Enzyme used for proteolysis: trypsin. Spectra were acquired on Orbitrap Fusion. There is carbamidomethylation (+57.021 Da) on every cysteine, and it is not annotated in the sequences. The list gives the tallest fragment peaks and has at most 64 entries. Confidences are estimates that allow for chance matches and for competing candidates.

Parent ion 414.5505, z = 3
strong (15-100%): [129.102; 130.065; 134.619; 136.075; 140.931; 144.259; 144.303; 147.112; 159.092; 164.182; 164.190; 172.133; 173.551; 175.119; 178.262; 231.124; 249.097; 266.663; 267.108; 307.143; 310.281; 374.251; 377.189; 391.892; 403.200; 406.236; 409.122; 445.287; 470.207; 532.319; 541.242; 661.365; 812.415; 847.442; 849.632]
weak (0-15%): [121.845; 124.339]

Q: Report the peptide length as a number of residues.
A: 10 amino acid residues.

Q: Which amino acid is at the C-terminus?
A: Arginine (R).

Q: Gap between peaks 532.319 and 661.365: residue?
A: A gap of 129.046 fits glutamate (E), residue mass 129.043.

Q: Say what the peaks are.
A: 159.092: imm(W) | 175.119: y1 | 266.663: y5^2 | 374.251: y3 | 377.189: b3-H2O | 445.287: y4 | 532.319: y5 | 661.365: y6 | 847.442: y7

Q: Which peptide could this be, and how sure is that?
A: {"KHEWESAAKR": 0.99}

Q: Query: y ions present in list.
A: y1, y3, y4, y5, y6 and y7.

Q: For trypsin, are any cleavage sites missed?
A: Uncut after K1 and K9; total 2.

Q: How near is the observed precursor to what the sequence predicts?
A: Calculated m/z 414.5510 implies an error of -1.3 ppm.